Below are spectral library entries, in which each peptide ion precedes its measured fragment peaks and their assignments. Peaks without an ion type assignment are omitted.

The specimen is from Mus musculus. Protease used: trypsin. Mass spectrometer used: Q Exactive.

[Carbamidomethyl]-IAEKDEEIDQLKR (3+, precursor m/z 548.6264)
143.118,100.0% "a1"
175.119,28.7% "y1"
214.155,30.3% "a2"
242.150,12.2% "b2"
244.093,6.9% "internal DQ"
264.168,6.1% "y4-NH3^2"
303.214,13.1% "y2"
355.162,6.5% "internal EKD-H2O"
371.193,5.7% "b3"
373.172,6.1% "internal EKD"
374.120,6.1% "internal DEE"
386.738,6.0% "y6^2"
416.299,16.5% "y3"
444.210,8.6% "internal AEKD"
502.215,6.1% "internal EKDE"
527.329,11.1% "y4-NH3"
544.357,50.3% "y4"
573.295,7.2% "y9^2"
628.833,5.7% "y10-NH3^2"
637.342,32.1% "y10^2"
642.358,7.5% "y5-NH3"
659.384,68.9% "y5"
692.858,13.0% "y11-H2O^2"
701.863,17.8% "y11^2"
728.378,6.6% "y12-H2O^2"
728.874,6.8% "y12-NH3^2"
737.382,42.2% "y12^2"
772.469,34.4% "y6"
872.401,11.8% "b7"
901.512,24.6% "y7"
1012.545,6.4% "y8-H2O"
1030.555,25.1% "y8"
1128.564,6.5% "y9-NH3"
1145.582,48.0% "y9"
1273.678,5.7% "y10"
Assignment confidence: 90%

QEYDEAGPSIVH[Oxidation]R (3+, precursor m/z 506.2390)
136.076,100.0% "Imm-Y"
175.119,88.2% "y1"
185.092,12.1% "internal PS"
224.103,16.6% "internal GPS-H2O"
240.098,17.0% "b2-H2O"
242.113,13.3% "internal GPS"
279.098,24.7% "internal YD"
310.162,49.0% "y2-H2O"
328.173,23.5% "y2"
362.707,14.3% "y6^2"
427.241,54.0% "y3"
518.189,52.6% "b4-H2O"
540.325,27.3% "y4"
609.347,17.8% "y5-H2O"
627.359,71.7% "y5"
647.231,25.5% "b5-H2O"
665.237,17.8% "b5"
724.410,30.5% "y6"
775.289,21.9% "b7-H2O"
781.438,20.7% "y7"
Assignment confidence: 90%

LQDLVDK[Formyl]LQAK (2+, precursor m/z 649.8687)
147.113,4.9% "y1"
201.124,9.6% "y2-NH3"
218.150,11.5% "y2"
225.123,25.7% "b2-NH3"
229.118,8.5% "internal DL"
242.150,49.5% "b2"
244.093,25.1% "internal QD"
270.180,3.8% "internal K[Formyl]L"
272.124,27.7% "internal DK[Formyl]"
328.198,13.9% "y3-H2O"
329.181,17.8% "a3"
340.150,17.2% "b3-NH3"
346.208,26.1% "y3"
357.176,75.4% "b3"
371.191,15.7% "internal VDK[Formyl]"
385.208,15.3% "internal DK[Formyl]L"
398.238,3.9% "internal K[Formyl]LQ"
459.291,24.8% "y4"
470.261,5.1% "b4"
484.275,5.1% "internal LVDK[Formyl]"
584.318,13.3% "y10-H2O^2"
615.382,35.1% "y5"
713.387,12.3% "y6-NH3"
730.409,69.9% "y6"
829.476,74.4% "y7"
840.446,4.4% "b7"
942.561,28.0% "y8"
1040.560,4.9% "y9-NH3"
1057.588,100.0% "y9"
1168.623,13.2% "y10-NH3"
Assignment confidence: 90%